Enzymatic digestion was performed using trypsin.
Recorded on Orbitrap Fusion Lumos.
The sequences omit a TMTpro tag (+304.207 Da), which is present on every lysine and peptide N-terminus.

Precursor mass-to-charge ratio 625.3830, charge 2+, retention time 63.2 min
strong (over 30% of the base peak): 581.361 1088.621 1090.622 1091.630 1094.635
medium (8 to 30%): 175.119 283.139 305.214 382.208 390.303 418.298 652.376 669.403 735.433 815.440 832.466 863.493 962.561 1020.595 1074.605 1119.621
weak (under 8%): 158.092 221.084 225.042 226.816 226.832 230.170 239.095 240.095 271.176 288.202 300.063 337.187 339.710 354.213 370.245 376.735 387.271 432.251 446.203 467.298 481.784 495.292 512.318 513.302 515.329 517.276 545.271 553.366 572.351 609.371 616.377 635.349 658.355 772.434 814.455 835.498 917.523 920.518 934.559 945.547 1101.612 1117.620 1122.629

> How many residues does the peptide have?
Residues: 8.

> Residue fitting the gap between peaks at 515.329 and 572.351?
Spacing 57.022 -> glycine (G), residue mass 57.021.

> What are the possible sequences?
IYPGQVLR
Confidence: very high

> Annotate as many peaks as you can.
y1-NH3 (158.092) | y1 (175.119) | y2-NH3 (271.176) | PGQ internal (283.139) | y2 (288.202) | cleaved tag (305.214) | y3-NH3 (370.245) | PGQV internal (382.208) | y3 (387.271) | a1 (390.303) | b1 (418.298) | YPGQ internal (446.203) | PGQVL internal (495.292) | y4 (515.329) | a2 (553.366) | y5 (572.351) | b2 (581.361) | parent-H2O(2+) (616.377) | y6-NH3 (652.376) | y6 (669.403) | b4 (735.433) | y7-NH3 (815.440) | y7 (832.466) | a5 (835.498) | b5 (863.493) | b6 (962.561)

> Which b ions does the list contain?
b1, b2, b4, b5 and b6.

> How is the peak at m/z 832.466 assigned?
That's y7 at m/z 832.466, in other words the last 7 residues (YPGQVLR), charge 1+.

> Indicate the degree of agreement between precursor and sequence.
Error in ppm: 0.0 (calculated m/z 625.3830).

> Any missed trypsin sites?
Zero.